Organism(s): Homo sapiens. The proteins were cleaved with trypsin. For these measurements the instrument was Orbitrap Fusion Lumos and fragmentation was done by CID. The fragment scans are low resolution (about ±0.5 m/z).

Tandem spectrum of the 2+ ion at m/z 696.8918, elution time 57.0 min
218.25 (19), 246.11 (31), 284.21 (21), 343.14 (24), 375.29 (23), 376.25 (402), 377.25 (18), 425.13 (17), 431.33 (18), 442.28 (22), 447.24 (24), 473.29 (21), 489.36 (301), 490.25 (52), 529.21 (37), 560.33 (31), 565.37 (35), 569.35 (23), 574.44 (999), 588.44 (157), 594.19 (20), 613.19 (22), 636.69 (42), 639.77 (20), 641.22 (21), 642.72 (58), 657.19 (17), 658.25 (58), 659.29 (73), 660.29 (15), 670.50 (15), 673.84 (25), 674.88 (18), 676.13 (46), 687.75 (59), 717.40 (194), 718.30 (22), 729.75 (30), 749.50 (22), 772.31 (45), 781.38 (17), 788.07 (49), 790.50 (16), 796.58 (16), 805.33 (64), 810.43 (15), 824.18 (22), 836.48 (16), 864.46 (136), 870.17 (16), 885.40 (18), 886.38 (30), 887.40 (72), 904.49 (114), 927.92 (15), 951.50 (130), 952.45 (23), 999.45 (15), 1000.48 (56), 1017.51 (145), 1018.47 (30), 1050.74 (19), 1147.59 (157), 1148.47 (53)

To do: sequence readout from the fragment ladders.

Taking the precursor at m/z 696.8918 with its charge of 2+, we get a neutral mass of 1391.769 Da.

y series from the C-terminal end, starting value H2O + H+ (19.018):
y1 376.25: +357.23 = K(+229.16)
y2 489.36: +113.11 = L/I
y3 588.44: +99.08 = V
y4 717.40: +128.96 = E
y5 864.46: +147.06 = F
y6 951.50: +87.04 = S
y8 1147.59: +196.09 = a gap (could be P + V, in either order)
What remains between the final y ion and the whole peptide (MH+)? 245.19 = a gap (could be M + N, in either order)

Reading from the N-terminal end, the b series starts at a proton (1.007):
b2 246.11: +245.10 = a gap (could be M + N, in either order)
b3 343.14: +97.03 = P
b4 442.28: +99.14 = V
b5 529.21: +86.93 = S
b7 805.33: +276.12 = a gap (could be E + F, or E + M(+15.99), or L/I + Y, in either order)
b8 904.49: +99.16 = V
b9 1017.51: +113.02 = L/I
What is left from the last b ion to MH+ less water: 357.26 = K(+229.16)

These singly charged ions give only part of the sequence: {245.10}PVSFEVLK(tmt). Leu and Ile weigh the same, so both are written L.

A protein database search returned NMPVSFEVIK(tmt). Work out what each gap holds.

NM accounts for the 245.10 gap (calc. 245.083).
Peptide mass: 1391.769 Da (calculated).

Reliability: 0.99
Peak assignments: y8++ = 574.44 | y1+ = 376.25 | y2+ = 489.36 | y4+ = 717.40 | y3+ = 588.44 | y8+ = 1147.59 | b9+ = 1017.51 | y5+ = 864.46 | y6+ = 951.50 | b8+ = 904.49 | b6-NH3+ = 659.29 | b8-NH3+ = 887.40 | b7+ = 805.33 | b6-H2O+ = 658.25 | b9-NH3+ = 1000.48 | y8+ iso1 = 1148.47 | y2+ iso1 = 490.25 | b5+ = 529.21 | b2+ = 246.11 | b9+ iso1 = 1018.47 | b8-H2O+ = 886.38 | b3+ = 343.14 | y6+ iso1 = 952.45 | b4+ = 442.28 | y4+ iso1 = 718.30 | y1+ iso1 = 377.25 | b4-NH3+ = 425.13 | b6-NH3+ iso1 = 660.29 | b9-H2O+ = 999.45